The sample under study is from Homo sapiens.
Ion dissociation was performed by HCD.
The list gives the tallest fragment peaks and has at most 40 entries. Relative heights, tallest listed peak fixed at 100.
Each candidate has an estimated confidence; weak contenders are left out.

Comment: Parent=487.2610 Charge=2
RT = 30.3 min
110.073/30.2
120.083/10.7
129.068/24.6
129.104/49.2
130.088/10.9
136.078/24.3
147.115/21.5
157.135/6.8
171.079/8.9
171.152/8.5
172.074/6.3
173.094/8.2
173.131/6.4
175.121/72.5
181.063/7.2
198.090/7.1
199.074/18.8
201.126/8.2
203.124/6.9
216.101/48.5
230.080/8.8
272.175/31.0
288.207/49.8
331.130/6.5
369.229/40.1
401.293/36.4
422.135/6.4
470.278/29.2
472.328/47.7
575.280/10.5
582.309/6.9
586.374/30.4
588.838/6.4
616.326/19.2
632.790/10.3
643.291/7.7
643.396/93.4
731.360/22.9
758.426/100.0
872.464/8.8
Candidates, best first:
#1 TNDGNAILR, 99%
Modified residues: none | Chemical formula: C39H68N14O15 | Error: +8.8 ppm | Bonds covered: 8 of 8 | Protein: T-complex protein 1 subunit gamma (CCT3, P49368) | Organism: Homo sapiens | Neutral mass: 972.507 Da | Order not shown by the fragments: none
Peaks accounted for: 172.074 (GN internal), 175.121 (y1), 198.090 (b2-H2O), 199.074 (b2-NH3), 216.101 (b2), 230.080 (ND internal), 288.207 (y2), 331.130 (b3), 401.293 (y3), 472.328 (y4), 586.374 (y5), 643.396 (y6), 758.426 (y7), 872.464 (y8)